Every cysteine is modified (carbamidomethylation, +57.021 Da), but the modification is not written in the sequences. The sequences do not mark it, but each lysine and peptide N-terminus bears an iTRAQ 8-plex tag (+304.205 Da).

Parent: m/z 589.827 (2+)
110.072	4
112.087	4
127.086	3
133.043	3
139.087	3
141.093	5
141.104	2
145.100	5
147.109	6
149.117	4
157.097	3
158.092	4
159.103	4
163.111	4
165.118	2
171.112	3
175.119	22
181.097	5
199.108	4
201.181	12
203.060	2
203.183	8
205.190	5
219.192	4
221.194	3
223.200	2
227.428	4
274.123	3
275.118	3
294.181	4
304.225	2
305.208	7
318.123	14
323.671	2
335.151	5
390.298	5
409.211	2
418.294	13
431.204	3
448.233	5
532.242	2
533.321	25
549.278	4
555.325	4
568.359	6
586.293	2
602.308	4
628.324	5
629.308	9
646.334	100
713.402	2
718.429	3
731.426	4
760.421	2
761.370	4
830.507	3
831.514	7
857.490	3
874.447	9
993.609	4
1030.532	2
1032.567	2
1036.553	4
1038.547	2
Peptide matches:
* IDPTLCR 0.99
Theoretical neutral mass: 1177.6432 Da
Intensity explained: 60%
Order not fixed by the main ion series: none
Peaks accounted for:
R-NH3 immonium 112.09
C(cam) immonium 133.04
y(1)-NH3 158.09
int(PT-CO) 171.11
y(1) 175.12
int(PT-H2O) 181.10
int(PT) 199.11
int(LC) 274.12
y(2)-NH3 318.12
y(5)^2 323.67
y(2) 335.15
a(1) 390.30
b(1) 418.29
y(3)-NH3 431.20
y(3) 448.23
b(2) 533.32
y(4) 549.28
y(5)-H2O 628.32
y(5)-NH3 629.31
y(5) 646.33
b(4)-H2O 713.40
b(4) 731.43
y(6) 761.37

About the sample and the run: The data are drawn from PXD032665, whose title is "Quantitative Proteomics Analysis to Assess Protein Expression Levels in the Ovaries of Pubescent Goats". The sample comes from Capra hircus. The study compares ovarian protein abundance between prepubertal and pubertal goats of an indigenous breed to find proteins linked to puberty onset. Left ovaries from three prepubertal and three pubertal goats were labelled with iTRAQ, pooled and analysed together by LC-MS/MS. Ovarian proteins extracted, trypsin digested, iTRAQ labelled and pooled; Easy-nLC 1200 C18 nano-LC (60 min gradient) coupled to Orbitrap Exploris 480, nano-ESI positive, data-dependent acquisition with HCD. Digestion was done with trypsin.